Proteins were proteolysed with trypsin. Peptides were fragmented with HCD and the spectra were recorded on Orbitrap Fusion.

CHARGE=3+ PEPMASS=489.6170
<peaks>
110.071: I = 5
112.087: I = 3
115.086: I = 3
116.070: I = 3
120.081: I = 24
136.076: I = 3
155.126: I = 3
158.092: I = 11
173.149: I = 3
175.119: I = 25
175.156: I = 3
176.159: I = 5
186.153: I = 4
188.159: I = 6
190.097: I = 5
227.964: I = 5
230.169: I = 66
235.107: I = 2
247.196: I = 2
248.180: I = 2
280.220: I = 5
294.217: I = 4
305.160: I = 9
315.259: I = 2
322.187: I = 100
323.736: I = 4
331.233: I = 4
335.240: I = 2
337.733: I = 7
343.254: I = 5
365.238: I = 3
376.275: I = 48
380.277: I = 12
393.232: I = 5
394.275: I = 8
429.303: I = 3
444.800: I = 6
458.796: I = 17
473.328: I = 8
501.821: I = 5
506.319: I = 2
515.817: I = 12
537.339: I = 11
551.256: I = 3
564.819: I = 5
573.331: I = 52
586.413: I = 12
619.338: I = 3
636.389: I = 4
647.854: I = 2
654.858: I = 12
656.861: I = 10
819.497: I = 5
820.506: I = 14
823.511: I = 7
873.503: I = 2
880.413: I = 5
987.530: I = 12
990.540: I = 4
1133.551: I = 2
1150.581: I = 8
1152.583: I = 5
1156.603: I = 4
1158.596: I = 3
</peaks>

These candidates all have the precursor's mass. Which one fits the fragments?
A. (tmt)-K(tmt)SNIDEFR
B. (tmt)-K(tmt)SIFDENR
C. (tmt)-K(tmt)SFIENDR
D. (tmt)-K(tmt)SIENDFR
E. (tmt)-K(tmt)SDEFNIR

D; (tmt)-K(tmt)SIENDFR. How many b and y ions match? 6 for A, 5 for B, 4 for C, 10 for D and 4 for E.

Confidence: 99%
Ion assignments:
y2	322.187
whole tag	230.169
b6²⁺	573.331
y1	175.119
immonium F	120.081
b4²⁺	458.796
b5²⁺	515.817
y1-NH3	158.092
y2-NH3	305.160
b3²⁺	394.275
b2²⁺	337.733
b6-NH3²⁺	564.819
y7	880.413
b1²⁺	294.217
immonium R-NH3	112.087
y4	551.256